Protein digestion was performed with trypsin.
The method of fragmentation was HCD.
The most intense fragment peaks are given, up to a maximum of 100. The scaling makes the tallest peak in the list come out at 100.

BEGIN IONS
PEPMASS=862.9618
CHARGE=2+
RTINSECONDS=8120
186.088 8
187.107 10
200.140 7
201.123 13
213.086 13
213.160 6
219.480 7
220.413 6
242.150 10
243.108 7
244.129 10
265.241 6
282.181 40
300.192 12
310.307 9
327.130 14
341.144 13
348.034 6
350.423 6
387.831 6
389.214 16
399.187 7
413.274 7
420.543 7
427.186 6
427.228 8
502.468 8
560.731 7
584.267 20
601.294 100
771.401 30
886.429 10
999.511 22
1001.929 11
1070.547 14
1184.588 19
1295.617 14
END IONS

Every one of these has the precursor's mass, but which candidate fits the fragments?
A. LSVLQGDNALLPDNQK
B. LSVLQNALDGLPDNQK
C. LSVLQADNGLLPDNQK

B
Matches (b and y ions) = 6 for A, 10 for B and 6 for C.

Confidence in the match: 0.99
Fragment annotation:
186.088	int(NA)
187.107	int(SV)
201.123	b2+
213.086	int(PD)
213.160	int(VL)
242.150	int(LQ)
243.108	int(QN)
282.181	b3-H2O+
300.192	b3+
327.130	int(PDN)
389.214	y3+
413.274	b4+
427.228	int(LQNA)
584.267	y5-NH3+
601.294	y5+
771.401	y7+
886.429	y8+
999.511	y9+
1070.547	y10+
1184.588	y11+
1295.617	y12-NH3+